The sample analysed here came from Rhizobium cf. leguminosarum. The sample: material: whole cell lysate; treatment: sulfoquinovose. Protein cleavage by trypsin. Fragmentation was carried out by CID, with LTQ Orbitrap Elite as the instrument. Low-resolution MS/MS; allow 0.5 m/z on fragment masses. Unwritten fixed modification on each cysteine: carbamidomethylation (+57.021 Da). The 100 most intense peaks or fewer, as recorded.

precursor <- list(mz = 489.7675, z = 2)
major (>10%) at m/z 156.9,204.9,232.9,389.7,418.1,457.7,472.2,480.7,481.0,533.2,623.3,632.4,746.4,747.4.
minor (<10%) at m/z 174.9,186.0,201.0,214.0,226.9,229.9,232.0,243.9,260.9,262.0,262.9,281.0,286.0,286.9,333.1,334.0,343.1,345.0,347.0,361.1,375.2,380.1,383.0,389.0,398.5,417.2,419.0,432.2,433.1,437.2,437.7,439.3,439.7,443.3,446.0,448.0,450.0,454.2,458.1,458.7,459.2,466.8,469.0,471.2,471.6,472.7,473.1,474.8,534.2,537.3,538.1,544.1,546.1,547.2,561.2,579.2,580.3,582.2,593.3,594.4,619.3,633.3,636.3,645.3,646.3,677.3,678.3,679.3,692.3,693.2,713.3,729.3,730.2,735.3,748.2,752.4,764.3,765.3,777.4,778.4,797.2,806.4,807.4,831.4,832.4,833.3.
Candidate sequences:
1. TMNVTVSVK: 0.99
PTMs: none; Molecular formula: C41H75N11O14S; Precursor mass error: -1.1 ppm; Matched intensity: 43%; Backbone bonds with an ion: 5 of 8; Neutral mass: 977.520 Da; Stretches of unproven order: T1-M2, S7-K9
Assignments: 204.9 [a2], 232.9 [b2], 333.1 [y3], 347.0 [b3], 418.1 [a4], 432.2 [y4], 446.0 [b4], 480.7 [prec-H2O^2], 533.2 [y5], 534.2 [y5 M+1], 547.2 [b5], 632.4 [y6], 633.3 [y6 M+1], 646.3 [b6], 729.3 [y7-NH3], 746.4 [y7], 747.4 [y7 M+1]